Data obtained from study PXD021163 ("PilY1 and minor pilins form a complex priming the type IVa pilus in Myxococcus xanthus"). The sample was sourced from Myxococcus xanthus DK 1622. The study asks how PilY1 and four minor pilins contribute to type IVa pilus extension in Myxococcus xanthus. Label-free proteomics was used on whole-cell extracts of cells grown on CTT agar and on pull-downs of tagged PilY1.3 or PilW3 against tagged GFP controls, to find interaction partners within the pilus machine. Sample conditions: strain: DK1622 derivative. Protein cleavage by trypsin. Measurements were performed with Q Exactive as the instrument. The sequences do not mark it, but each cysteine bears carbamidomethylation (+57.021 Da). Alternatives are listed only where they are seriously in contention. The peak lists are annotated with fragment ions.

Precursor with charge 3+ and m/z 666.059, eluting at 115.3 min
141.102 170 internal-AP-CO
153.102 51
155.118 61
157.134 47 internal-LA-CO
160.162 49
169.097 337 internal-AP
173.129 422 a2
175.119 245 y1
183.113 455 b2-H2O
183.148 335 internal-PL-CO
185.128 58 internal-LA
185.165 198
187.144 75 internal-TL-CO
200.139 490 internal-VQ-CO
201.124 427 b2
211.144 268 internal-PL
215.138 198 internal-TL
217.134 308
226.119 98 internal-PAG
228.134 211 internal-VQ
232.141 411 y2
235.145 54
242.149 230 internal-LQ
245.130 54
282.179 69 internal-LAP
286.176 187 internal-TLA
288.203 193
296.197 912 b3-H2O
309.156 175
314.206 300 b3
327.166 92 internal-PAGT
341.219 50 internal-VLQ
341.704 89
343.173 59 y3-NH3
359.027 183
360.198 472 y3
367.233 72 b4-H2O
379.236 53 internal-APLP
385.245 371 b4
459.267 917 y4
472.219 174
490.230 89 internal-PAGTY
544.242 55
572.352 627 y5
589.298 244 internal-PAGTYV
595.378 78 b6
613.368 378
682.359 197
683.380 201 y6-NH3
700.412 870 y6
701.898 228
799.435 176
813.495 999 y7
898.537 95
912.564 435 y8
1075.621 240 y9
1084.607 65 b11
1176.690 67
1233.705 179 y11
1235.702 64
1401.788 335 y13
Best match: VTLAPLPAGTYVLQLVQGR - high, 99%
Calculated monoisotopic mass: 1995.1517 Da | Cleavages seen: 14 of 18 | Protein's organism: Myxococcus xanthus